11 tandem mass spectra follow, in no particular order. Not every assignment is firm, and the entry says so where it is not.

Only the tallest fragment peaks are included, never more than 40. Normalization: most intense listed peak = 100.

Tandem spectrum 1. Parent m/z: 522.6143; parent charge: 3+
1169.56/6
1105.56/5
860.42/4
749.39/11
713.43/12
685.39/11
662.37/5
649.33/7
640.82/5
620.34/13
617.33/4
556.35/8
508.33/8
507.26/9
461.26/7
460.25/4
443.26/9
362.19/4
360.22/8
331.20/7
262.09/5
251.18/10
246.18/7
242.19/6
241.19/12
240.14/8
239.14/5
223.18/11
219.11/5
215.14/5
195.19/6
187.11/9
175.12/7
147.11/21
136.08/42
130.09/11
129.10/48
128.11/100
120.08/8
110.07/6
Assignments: a1 128.11, y1-H2O 129.10, immonium Y 136.08, y1 147.11, y5 620.34, a2 241.19, y6-CH4SO 685.39, y1-NH3 130.09, y6 749.39, b2-H2O 251.18, y4 507.26, y4-CH4SO 443.26, y5-CH4SO 556.35, y3 360.22, y2 246.18, y10^2+ 649.33, y9 1169.56, M[Oxidation]N internal 262.09, y10-NH3^2+ 640.82, y9-CH4SO 1105.56, y10-CH4SO^2+ 617.33, y7-NH3 860.42
Likeliest peptide: [Acetyl]-LLKEYQELM[Oxidation]NVK (85%)

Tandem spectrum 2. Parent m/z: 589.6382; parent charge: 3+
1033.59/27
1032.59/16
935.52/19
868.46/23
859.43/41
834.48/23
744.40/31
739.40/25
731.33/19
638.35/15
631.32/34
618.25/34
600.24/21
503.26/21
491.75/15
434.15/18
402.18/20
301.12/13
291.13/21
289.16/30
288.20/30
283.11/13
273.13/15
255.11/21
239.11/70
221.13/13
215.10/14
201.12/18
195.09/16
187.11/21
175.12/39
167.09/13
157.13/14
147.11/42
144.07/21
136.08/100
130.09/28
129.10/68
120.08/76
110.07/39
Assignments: immonium Y 136.08, b2 239.11, y1-H2O 129.10, y1 147.11, immonium H 110.07, b5 618.25, y1-NH3 130.09, y6 739.40, y7-H2O 834.48, b5-H2O 600.24, b3 402.18, y8 935.52, b6 731.33, y5 638.35
Likeliest peptide: THYSELTT[Dehydrated]LTSQYIK (55%) or THYSELTTLT[Dehydrated]SQYIK (15%)
The doubt is over which residue is modified.

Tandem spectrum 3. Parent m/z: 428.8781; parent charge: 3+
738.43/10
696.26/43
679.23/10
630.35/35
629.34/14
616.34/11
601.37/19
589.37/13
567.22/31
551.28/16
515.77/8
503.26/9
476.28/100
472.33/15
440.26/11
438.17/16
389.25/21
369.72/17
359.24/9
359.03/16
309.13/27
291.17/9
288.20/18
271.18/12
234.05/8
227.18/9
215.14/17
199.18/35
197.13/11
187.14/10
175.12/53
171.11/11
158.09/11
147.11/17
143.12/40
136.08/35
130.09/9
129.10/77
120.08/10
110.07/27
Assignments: y4 476.28, y1 175.12, b5 696.26, b4 567.22, b2 309.13, immonium H 110.07, y3 389.25, y2 288.20, TL internal 215.14, b3 438.17, y5 589.37, y2-NH3 271.18, TL-H2O internal 197.13, y1-NH3 158.09, TL-CO internal 187.14, b5-NH3 679.23
Likeliest peptide: NH[Carbamidomethyl]EEEISTLR (70%)

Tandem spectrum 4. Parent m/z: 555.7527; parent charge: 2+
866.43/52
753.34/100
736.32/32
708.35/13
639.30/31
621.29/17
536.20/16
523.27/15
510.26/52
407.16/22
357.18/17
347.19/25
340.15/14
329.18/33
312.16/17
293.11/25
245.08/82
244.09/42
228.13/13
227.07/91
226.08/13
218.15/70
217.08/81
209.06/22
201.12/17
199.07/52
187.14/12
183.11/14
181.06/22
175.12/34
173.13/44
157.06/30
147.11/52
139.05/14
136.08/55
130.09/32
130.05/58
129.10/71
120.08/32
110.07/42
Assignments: y6 753.34, b2-H2O 227.07, b2 245.08, a2 217.08, y1-H2O 129.10, y2 218.15, a1 130.05, immonium Y 136.08, y1 147.11, y7 866.43, y4 510.26, NE internal 244.09, y3-H2O 329.18, y1-NH3 130.09, y6-NH3 736.32, y5 639.30, y3 347.19, EY internal 293.11, NEY internal 407.16, y5-H2O 621.29, LNE internal 357.18, y2-NH3 201.12, NEYE internal 536.20, b3-H2O 340.15, NE-H2O internal 226.08, LN internal 228.13
Likeliest peptide: [Acetyl]-DSLNEYEAK (90%)

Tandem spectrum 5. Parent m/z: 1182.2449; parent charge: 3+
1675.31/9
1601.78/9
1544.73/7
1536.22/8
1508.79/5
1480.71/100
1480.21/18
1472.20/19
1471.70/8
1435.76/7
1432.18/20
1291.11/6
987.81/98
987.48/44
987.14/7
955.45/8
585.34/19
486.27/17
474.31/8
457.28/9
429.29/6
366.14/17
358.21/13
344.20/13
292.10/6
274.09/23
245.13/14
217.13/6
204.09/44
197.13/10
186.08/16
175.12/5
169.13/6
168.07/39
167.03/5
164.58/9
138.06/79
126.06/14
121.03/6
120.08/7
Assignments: y26^2+ M+1 1480.71, b5 585.34, y26^2+ 1480.21, b3 344.20, b2 197.13, b4 457.28, immonium F 120.08, a2 169.13, a4 429.29, y1 175.12
Likeliest peptide: VPFLQPPGQSQLQASYVEFRPSQGC[Carbamidomethyl]SPGYYR selected as M+1 (25%) or VPFLQPPGQSQLQASYVEFRPSQ[Deamidated]GC[Carbamidomethyl]SPGYYR (10%) or VPFLQPPGQSQLQ[Deamidated]ASYVEFRPSQGC[Carbamidomethyl]SPGYYR (10%) or VPFLQPPGQSQ[Deamidated]LQASYVEFRPSQGC[Carbamidomethyl]SPGYYR (10%)

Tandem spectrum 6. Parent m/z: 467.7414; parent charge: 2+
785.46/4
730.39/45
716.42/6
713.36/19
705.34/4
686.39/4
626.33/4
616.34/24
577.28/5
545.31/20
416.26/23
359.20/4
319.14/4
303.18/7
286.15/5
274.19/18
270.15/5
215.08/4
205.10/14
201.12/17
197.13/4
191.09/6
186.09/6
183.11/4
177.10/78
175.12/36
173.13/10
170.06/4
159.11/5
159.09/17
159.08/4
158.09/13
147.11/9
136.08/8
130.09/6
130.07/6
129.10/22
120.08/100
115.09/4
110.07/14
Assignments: immonium F 120.08, a2 177.10, y6 730.39, y1 175.12, y5 616.34, y3 416.26, y4 545.31, y6-NH3 713.36, b2 205.10, y1-NH3 158.09, y2 303.18, NA internal 186.09, y2-NH3 286.15, b3 319.14
Likeliest peptide: GFNAQ[Deamidated]LQR (99%)

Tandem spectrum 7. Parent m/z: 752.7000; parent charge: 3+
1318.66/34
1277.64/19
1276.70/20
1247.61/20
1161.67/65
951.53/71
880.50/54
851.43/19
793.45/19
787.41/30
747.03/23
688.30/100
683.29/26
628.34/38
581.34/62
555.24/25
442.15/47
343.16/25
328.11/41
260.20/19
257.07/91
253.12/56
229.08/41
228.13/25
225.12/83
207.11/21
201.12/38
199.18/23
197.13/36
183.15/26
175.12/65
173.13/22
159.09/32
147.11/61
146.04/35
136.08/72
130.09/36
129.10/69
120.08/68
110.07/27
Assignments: y1-H2O 129.10, y1 147.11, y1-NH3 130.09, y14^2+ 787.41, b6 683.29, b5 555.24, prec-NH3^3+ 747.03, y15^2+ 851.43, y2 260.20
Likeliest peptide: [Delta:H(2)C(2)]-DAQDVQASQAEADQQQTRLK (35%)

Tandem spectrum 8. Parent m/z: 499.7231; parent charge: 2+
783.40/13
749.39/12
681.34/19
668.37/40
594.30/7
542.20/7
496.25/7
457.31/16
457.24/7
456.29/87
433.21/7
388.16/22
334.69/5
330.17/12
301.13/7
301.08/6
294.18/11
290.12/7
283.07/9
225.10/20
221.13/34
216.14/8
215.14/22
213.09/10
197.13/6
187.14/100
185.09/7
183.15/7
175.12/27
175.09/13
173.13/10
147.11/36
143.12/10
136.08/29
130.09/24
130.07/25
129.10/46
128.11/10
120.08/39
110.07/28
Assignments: y1-H2O 129.10, immonium F 120.08, y1 147.11, immonium Y 136.08, immonium H 110.07, y1-NH3 130.09, SHY internal 388.16, y5 681.34, y2 294.18, y4 594.30, a2 290.12, y6-H2O^2+ 433.21, b4 542.20
Likeliest peptide: DW[Oxidation]SHYFK (75%)

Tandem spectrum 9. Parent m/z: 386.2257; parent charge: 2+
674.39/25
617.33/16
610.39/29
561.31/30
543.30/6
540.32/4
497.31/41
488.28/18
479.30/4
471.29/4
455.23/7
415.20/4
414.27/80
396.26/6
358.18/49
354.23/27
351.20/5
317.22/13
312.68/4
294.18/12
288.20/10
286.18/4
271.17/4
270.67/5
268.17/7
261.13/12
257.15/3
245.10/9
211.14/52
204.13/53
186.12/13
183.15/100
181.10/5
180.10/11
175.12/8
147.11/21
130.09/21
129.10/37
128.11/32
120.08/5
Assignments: a2 183.15, y4 414.27, y2 204.13, b2 211.14, b3 358.18, y5-CH4SO 497.31, y1-H2O 129.10, y5 561.31, y6-CH4SO 610.39, prec-CH4SO^2+ 354.23, y6 674.39, y1 147.11, y1-NH3 130.09, y2-H2O 186.12, y3 317.22, b3-CH4SO 294.18, LM[Oxidation] internal 261.13, M[Oxidation]P internal 245.10, PLG internal 268.17, b4 455.23, y4-H2O 396.26, M[Oxidation]PLG internal 415.20
Likeliest peptide: PLM[Oxidation]PLGK (99%)

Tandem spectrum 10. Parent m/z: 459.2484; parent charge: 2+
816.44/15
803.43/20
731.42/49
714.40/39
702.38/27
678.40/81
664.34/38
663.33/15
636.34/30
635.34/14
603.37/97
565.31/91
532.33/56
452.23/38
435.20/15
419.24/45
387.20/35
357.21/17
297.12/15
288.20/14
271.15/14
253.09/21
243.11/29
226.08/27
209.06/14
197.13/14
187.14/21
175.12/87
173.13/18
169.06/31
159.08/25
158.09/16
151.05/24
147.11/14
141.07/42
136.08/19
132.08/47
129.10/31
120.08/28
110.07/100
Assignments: y1 175.12, y4 532.33, y6 731.42, y3 419.24, y6-NH3 714.40, b2-H2O 169.06, a2 159.08, y1-NH3 158.09, b3-H2O 297.12, y2 288.20
Likeliest peptide: [Acetyl]-GSQAIMLR (85%)

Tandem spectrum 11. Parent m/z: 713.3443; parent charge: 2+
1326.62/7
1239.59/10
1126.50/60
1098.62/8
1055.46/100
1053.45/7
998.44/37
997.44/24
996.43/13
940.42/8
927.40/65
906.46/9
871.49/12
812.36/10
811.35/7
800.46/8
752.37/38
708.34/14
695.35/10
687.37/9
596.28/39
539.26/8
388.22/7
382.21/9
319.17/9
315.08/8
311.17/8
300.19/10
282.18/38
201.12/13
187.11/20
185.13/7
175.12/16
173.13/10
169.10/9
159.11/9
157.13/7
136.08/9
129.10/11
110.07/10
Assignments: no ion series assigned
Likeliest peptide: no reliable match

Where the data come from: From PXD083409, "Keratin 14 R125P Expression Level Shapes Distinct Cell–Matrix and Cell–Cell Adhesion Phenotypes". The sample material stems from Homo sapiens. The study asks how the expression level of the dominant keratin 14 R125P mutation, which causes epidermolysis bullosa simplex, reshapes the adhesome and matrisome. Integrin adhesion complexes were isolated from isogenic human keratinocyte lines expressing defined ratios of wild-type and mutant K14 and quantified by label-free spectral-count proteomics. The protein sample was treated with trypsin for digestion. Acquisition instrument: Q Exactive HF.